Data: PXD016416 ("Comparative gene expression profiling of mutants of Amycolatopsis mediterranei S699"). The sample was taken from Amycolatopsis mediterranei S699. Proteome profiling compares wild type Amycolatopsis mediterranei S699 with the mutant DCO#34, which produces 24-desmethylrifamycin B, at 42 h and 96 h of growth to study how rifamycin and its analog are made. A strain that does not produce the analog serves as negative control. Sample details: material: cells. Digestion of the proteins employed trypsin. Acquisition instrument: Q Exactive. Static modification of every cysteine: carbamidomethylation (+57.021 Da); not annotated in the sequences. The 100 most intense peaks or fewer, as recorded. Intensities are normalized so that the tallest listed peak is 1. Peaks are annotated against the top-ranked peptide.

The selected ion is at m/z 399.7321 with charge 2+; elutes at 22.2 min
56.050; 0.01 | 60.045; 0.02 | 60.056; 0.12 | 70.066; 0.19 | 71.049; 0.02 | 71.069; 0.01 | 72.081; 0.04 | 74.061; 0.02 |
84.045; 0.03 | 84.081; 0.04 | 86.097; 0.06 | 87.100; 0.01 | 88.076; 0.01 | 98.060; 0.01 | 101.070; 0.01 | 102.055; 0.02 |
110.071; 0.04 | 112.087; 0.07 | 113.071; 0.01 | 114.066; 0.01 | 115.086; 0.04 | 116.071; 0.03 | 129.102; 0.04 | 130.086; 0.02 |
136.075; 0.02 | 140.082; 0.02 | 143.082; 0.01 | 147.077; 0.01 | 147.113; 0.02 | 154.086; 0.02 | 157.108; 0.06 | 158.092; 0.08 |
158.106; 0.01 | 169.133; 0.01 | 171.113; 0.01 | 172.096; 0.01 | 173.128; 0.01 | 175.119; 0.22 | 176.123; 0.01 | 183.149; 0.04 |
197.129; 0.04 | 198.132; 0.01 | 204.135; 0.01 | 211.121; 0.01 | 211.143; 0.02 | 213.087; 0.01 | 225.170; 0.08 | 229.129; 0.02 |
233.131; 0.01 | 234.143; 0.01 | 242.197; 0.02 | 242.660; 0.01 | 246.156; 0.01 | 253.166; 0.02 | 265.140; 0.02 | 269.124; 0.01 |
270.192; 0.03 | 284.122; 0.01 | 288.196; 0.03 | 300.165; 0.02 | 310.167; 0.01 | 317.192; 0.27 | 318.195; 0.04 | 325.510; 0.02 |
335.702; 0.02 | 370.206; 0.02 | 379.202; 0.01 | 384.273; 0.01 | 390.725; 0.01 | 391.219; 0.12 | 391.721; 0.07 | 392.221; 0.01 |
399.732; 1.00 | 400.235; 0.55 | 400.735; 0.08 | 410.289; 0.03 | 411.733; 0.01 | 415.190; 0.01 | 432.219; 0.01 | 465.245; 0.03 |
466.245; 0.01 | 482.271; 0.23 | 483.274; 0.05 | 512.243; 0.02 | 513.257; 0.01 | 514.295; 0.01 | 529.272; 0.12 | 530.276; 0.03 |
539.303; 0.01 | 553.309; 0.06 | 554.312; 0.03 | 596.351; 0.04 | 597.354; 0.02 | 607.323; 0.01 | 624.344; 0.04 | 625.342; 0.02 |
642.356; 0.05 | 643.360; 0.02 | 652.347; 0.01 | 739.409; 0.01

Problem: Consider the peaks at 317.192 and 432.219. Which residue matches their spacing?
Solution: It works out to 115.027, which fits aspartate (D) (residue mass 115.027).

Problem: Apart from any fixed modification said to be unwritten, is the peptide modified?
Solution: Negative.

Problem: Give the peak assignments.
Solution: [(399.732, "precursor++"), (400.235, "precursor++ M+1"), (317.192, "y3"), (482.271, "b4"), (175.119, "y1"), (70.066, "imm(P)"), (391.219, "precursor-NH3++"), (529.272, "y5"), (158.092, "y1-NH3"), (400.735, "precursor++ M+2"), (391.721, "precursor-NH3++ M+1"), (112.087, "imm(R-NH3)"), (553.309, "b5"), (86.097, "imm(L/I)"), (157.108, "y1-H2O"), (483.274, "b4 M+1"), (642.356, "y6"), (183.149, "internal-LP-CO"), (115.086, "internal-AA-CO"), (624.344, "b6"), (596.351, "a6"), (318.195, "y3 M+1"), (530.276, "y5 M+1"), (465.245, "b4-NH3"), (270.192, "b2"), (554.312, "b5 M+1"), (265.140, "y5++"), (253.166, "b2-NH3"), (229.129, "y2-NH3"), (625.342, "b6 M+1"), (242.197, "a2"), (211.143, "internal-LP"), (643.360, "y6 M+1"), (512.243, "y5-NH3"), (597.354, "a6 M+1"), (300.165, "y3-NH3"), (213.087, "internal-PD"), (415.190, "y4-NH3"), (143.082, "internal-AA"), (432.219, "y4"), (71.069, "imm(P) M+1"), (176.123, "y1 M+1"), (607.323, "b6-NH3"), (246.156, "y2"), (284.122, "internal-PDA"), (392.221, "precursor-NH3++ M+2"), (390.725, "precursor-H2O++"), (466.245, "b4-NH3 M+1"), (87.100, "imm(L/I) M+1")]

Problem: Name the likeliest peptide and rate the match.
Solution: RLPDAAR
ID confidence: confident

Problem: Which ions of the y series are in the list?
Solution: y1, y2, y3, y4, y5 and y6.

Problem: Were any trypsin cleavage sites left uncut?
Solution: 1 missed: after R1.